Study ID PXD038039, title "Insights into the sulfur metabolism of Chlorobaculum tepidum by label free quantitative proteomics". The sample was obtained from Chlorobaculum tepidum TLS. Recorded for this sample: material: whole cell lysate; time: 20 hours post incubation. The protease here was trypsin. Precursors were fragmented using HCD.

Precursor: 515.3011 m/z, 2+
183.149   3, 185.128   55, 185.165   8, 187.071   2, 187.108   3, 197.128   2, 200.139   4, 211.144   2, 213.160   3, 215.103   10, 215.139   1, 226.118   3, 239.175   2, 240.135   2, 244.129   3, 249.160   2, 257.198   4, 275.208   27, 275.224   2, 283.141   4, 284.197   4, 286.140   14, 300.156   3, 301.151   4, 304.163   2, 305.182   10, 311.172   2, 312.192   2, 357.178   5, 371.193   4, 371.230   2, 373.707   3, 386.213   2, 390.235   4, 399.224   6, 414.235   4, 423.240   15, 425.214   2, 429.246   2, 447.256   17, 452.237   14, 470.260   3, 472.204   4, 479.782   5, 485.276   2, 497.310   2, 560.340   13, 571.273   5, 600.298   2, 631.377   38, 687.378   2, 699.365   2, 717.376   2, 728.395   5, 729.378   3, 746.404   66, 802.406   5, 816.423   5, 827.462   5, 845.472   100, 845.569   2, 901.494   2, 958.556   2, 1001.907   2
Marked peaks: 275.208: y2 | 390.235: y3 | 447.256: y4 | 560.340: y5 | 631.377: y6 | 746.404: y7 | 373.707: y7^2+ | 845.472: y8 | 423.240: y8^2+ | 958.556: y9 | 479.782: y9^2+ | 185.128: b2 | 284.197: b3 | 399.224: b4 | 470.260: b5 | 257.198: y2-H2O | 429.246: y4-H2O | 728.395: y7-H2O | 729.378: y7-NH3 | 827.462: y8-H2O | 414.235: y8-H2O^2+ | 371.230: a4 | 185.165: internal-IV-CO | 187.071: internal-DA | 187.108: internal-VD-CO | 213.160: internal-IV | 215.103: internal-VD | 244.129: internal-DK | 286.140: internal-VDA | 300.156: internal-DAL | 301.151: internal-GDK | 357.178: internal-DALG
Top hit: AIVDALGDKK (99%)
Formula: C45H80N12O15 | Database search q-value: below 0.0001 | Measured neutral mass: 1028.588 Da | Order not shown by the fragments: none